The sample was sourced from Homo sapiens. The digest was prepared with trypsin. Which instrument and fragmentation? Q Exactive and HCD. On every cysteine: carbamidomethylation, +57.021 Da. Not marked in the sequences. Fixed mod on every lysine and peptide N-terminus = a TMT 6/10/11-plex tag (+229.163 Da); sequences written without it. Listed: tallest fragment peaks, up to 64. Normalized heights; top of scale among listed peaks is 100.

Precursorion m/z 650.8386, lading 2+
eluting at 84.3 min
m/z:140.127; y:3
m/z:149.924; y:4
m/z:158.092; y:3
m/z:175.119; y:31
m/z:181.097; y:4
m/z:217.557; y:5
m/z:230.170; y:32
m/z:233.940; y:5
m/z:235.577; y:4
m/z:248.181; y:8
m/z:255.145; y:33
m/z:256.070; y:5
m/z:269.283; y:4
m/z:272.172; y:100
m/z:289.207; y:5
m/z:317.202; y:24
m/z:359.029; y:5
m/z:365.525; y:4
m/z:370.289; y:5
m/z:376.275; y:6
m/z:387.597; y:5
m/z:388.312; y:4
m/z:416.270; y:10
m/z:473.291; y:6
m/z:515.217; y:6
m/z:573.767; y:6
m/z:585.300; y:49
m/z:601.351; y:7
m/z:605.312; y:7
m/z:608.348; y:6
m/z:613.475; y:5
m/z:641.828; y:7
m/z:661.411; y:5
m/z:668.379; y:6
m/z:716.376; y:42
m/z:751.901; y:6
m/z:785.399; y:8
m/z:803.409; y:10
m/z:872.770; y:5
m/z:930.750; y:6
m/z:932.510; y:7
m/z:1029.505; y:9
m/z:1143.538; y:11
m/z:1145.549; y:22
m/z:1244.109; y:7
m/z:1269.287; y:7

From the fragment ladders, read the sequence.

Precursor: m/z 650.8386; charge: 2+; neutral mass: 1299.663 Da.

y ions, from the C-terminus, starting at water plus a proton (19.018):
y1 175.119: +156.101 = R
y2 272.172: +97.053 = P
y ion 585.300: +313.128 = a gap of unknown composition
From the final y ion to the full peptide (MH+): 715.37 = a gap of unknown composition

b series, N-terminal end first, starting from the mass of a proton (1.007):
b1 317.202: +316.195 = S with the terminal +229.16
b2 416.270: +99.068 = V
b3 473.291: +57.021 = G
b4 601.351: +128.060 = Q
b5 716.376: +115.025 = D
b6 803.409: +87.033 = S
b8 1029.505: +226.096 = a gap, perhaps E + P
Difference between MH+ less water and the last b ion: 253.15 = a gap, perhaps P + R

These singly charged ions give only part of the sequence: SVGQDS<gap 226.096>PR.

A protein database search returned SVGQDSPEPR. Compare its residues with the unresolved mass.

Gap 226.096 -> PE (226.095)
Calculated mass 1299.662 Da; observed 1299.663 Da.

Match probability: 99%
Peaks accounted for: y1-NH3 at 158.092, y1 at 175.119, cleaved tag at 230.170, y2-NH3 at 255.145, y2 at 272.172, a1 at 289.207, b1 at 317.202, b2 at 416.270, b3 at 473.291, y5 at 585.300, b4 at 601.351, precursor-H2O++ at 641.828, b5 at 716.376, b6-H2O at 785.399, b6 at 803.409, b8 at 1029.505